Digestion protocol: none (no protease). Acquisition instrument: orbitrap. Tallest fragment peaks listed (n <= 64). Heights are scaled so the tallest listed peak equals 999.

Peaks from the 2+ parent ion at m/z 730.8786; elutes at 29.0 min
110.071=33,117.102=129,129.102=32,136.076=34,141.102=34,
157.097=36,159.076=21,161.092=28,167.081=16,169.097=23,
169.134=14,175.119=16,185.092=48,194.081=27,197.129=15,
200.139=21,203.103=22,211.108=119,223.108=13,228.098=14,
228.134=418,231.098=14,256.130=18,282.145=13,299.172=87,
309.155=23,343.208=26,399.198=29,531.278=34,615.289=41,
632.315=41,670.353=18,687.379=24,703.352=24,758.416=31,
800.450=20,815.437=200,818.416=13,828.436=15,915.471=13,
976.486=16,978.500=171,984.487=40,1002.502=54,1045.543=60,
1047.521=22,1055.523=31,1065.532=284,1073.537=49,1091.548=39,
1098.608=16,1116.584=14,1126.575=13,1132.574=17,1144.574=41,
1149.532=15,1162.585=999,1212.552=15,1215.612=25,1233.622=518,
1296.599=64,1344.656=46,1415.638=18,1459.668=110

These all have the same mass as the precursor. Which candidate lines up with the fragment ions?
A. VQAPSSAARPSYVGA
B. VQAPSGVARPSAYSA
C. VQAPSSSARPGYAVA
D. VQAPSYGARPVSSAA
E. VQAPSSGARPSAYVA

Answer: D
A count of matched b and y ions gives 7 for A, 6 for B, 6 for C, 11 for D and 6 for E.

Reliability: very strong, 99%
Matched peaks: immonium Y (136.076), int AP-CO (141.102), int PS-CO (157.097), int SA (159.076), y2 (161.092), int PS-H2O (167.081), int AP (169.097), int PV-CO (169.134), int PS (185.092), int PV (197.129), a2 (200.139), b2-NH3 (211.108), b2 (228.134), int APS (256.130), b3-NH3 (282.145), b3 (299.172), y6 (531.278), int PSYGAR (632.315), y7-NH3 (670.353), y7 (687.379), y8 (758.416), y9 (815.437), y10 (978.500), y11-H2O (1047.521), y11 (1065.532), y12-H2O (1144.574), y12 (1162.585), y13-H2O (1215.612), y13 (1233.622), y14-NH3 (1344.656)